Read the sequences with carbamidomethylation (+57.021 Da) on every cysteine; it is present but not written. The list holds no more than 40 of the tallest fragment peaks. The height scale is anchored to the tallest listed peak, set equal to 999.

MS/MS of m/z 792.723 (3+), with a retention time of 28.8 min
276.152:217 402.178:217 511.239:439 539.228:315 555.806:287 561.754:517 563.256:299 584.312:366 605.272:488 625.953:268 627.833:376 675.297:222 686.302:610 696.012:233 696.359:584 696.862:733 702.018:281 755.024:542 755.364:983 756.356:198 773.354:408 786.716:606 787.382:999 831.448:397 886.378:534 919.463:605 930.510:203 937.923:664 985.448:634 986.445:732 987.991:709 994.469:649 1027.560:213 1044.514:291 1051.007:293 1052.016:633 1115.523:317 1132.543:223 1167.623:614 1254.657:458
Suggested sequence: LCQHFEAVHSGT[Dehydrated]PVTNNLLEK
Assignment confidence: highly likely, 90%
Mods: dehydration on T12
Formula: C104H162N30O32S
Bonds covered: 17 of 20
Neutral mass: 2375.147 Da
Order not fixed by the main ion series: E6-A7, T15-N17
Interpreted peaks: 276.152 (y2), 402.178 (b3), 511.239 (a4), 539.228 (b4), 555.806 (y10^2), 561.754 (b9^2), 584.312 (y11^2), 605.272 (b10^2), 627.833 (y12^2), 675.297 (b12^2), 686.302 (b5), 696.359 (y13^2), 696.862 (y13^2 13C), 755.024 (y20^3), 755.364 (y20^3 13C), 773.354 (b14^2), 786.716 (parent-H2O^3), 831.448 (y7), 886.378 (b7), 919.463 (y17^2), 930.510 (y8), 937.923 (b17^2), 985.448 (b8), 986.445 (b8 13C), 987.991 (y18^2), 994.469 (b18^2), 1027.560 (y9), 1051.007 (b19^2), 1052.016 (y19^2), 1115.523 (b20^2), 1167.623 (y11), 1254.657 (y12)

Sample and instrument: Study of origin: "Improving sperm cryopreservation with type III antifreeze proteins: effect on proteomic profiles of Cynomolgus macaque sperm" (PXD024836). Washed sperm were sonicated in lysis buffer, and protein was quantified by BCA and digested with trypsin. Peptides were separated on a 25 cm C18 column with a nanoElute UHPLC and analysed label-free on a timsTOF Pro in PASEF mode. Experimental condition: organism: Macaca fascicularis; material: sperm. The digesting enzyme was trypsin. Measured on timsTOF Pro.